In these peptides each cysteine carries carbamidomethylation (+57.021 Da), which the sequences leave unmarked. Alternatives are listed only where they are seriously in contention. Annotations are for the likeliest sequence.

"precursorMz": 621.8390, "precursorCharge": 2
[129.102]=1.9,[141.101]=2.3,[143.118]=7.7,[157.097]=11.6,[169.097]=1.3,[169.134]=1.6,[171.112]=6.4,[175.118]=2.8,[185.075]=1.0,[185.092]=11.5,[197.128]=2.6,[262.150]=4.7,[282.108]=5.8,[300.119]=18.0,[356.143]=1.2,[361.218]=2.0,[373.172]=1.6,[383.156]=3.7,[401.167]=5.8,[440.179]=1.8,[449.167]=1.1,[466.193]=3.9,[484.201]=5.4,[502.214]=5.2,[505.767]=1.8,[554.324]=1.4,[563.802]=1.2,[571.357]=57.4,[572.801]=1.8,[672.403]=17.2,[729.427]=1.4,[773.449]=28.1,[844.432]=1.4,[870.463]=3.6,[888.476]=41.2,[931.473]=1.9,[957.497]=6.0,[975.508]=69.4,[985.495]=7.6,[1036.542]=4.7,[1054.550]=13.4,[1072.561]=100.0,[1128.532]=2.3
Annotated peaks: 175.12 (y1), 262.15 (y2), 361.22 (y3), 571.36 (y5), 672.40 (y6), 773.45 (y7), 888.48 (y8), 975.51 (y9), 1072.56 (y10), 171.11 (b2), 554.32 (y5-NH3), 870.46 (y8-H2O), 957.50 (y9-H2O), 1054.55 (y10-H2O), 143.12 (a2), 141.10 (int. AP-CO), 157.10 (int. PS-CO), 169.10 (int. AP), 185.09 (int. PS), 282.11 (int. PSD-H2O), 300.12 (int. PSD), 401.17 (int. PSDT), 502.21 (int. PSDTT)
Candidates:
- VAPSDTTPLVSR, very high
PTMs: none
Bond coverage: 9 of 11
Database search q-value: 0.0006
Measured neutral mass: 1241.663 Da
Order not fixed by the main ion series: V1-A2, P8-L9

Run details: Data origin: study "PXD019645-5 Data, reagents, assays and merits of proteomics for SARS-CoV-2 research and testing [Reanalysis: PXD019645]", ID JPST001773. Enzyme used for proteolysis: trypsin. Spectra were acquired on Orbitrap Fusion Lumos.